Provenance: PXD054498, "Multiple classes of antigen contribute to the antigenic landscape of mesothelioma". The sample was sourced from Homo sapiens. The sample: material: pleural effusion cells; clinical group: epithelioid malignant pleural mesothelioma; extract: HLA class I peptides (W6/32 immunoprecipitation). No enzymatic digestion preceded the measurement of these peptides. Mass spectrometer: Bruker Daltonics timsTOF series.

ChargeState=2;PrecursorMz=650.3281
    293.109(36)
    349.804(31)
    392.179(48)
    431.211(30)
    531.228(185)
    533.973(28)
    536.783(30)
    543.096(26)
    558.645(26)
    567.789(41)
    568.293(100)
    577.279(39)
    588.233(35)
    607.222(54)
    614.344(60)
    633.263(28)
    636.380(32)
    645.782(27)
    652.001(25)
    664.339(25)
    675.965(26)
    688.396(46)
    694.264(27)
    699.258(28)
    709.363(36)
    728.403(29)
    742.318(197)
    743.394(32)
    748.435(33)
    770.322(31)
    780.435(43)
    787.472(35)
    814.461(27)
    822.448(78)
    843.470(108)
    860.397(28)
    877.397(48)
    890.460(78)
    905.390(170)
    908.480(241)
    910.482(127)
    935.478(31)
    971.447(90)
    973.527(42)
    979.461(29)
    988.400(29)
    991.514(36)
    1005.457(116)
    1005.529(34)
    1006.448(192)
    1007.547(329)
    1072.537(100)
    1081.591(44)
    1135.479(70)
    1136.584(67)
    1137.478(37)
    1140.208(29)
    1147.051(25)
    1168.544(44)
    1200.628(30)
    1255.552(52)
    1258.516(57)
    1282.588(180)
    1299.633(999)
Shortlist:
  YEVSLREKEF (confidence 0.99)
Modifications: none; Elemental formula: C59H90N14O19; Calculated mass: 1298.6507 Da; Precursor error: -6.9 ppm; Intensity explained: 38%; Protein: DNA damage-binding protein 1 (DDB1, Q16531)
Labelled peaks:
908.480  y7
1007.547  y8
1136.584  y9
293.109  b2
392.179  b3
1005.529  b8
567.789  b9^2+
890.460  y7-H2O
860.397  b7-NH3
1299.633  precursor